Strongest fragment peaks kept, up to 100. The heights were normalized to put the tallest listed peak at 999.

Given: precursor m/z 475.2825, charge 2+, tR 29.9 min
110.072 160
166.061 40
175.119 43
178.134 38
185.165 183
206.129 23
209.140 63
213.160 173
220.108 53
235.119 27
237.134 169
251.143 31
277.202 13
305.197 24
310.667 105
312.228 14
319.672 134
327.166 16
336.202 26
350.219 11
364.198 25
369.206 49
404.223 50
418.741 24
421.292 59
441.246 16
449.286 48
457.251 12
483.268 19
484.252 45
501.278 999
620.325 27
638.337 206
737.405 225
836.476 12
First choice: LVVHPGTAR
Reliability: 0.99
Chemical formula: C42H72N14O11; Precursor mass error: -0.1 ppm; Explained intensity: 92%
Explained peaks: imm H (110.072) | y1 (175.119) | a2 (185.165) | VH-28 internal (209.140) | b2 (213.160) | HP internal (235.119) | VH internal (237.134) | y5^2 (251.143) | y6-18^2 (310.667) | b3 (312.228) | y6^2 (319.672) | PGTA internal (327.166) | VVH internal (336.202) | y7^2 (369.206) | y4 (404.223) | y8^2 (418.741) | a4 (421.292) | b4 (449.286) | y5-18 (483.268) | y5-17 (484.252) | y5 (501.278) | y6-18 (620.325) | y6 (638.337) | y7 (737.405) | y8 (836.476)

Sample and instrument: Sampled organism(s): Homo sapiens. How were the ions fragmented? By HCD.